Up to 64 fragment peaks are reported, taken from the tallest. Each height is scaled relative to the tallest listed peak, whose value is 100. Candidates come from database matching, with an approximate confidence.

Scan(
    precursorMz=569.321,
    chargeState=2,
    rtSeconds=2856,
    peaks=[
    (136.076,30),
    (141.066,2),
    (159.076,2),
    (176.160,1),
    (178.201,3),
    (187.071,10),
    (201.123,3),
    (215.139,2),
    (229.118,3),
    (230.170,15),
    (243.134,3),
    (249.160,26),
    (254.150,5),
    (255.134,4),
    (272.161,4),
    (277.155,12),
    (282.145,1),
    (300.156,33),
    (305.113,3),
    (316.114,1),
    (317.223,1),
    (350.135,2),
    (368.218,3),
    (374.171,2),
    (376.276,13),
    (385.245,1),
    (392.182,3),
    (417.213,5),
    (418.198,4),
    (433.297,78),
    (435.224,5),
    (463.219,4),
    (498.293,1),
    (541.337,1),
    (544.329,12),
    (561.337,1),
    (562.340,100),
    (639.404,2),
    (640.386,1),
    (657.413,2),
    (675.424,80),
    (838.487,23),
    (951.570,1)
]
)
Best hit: ADLYLEGK[TMT6plex]
Probability: 0.99
Modifications: a TMT 6/10/11-plex tag on K8; Molecular formula: C49[13C]4H85N10[15N]O16; Calculated mass: 1136.6280 Da; Share of listed intensity explained: 91%; Bonds covered: 6 of 7; Species: Mus musculus
Interpreted peaks:
562.340 → y3
675.424 → y4
433.297 → y2
300.156 → b3
136.076 → immonium Y
249.160 → LY-CO internal
838.487 → y5
230.170 → cleaved tag
376.276 → y1
544.329 → y3-H2O
277.155 → LY internal
187.071 → b2
435.224 → a4
272.161 → a3
463.219 → b4
392.182 → DLY internal
243.134 → LE internal
201.123 → DL-CO internal
229.118 → DL internal
159.076 → a2
215.139 → LE-CO internal
657.413 → y4-H2O
282.145 → b3-H2O
951.570 → y6

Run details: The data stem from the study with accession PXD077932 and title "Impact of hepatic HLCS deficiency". The sample is from Mus musculus. Sample details: run type: fraction series; material: liver; genotype: Hlcs floxed; time: 24 h fasted; tmt mix: eGFP-injected control and iCre-injected Hlcs liver knockout; fraction: 24. Proteins were subjected to digestion with trypsin. The measurements used Orbitrap Fusion Lumos as the mass spectrometer and HCD for fragmentation.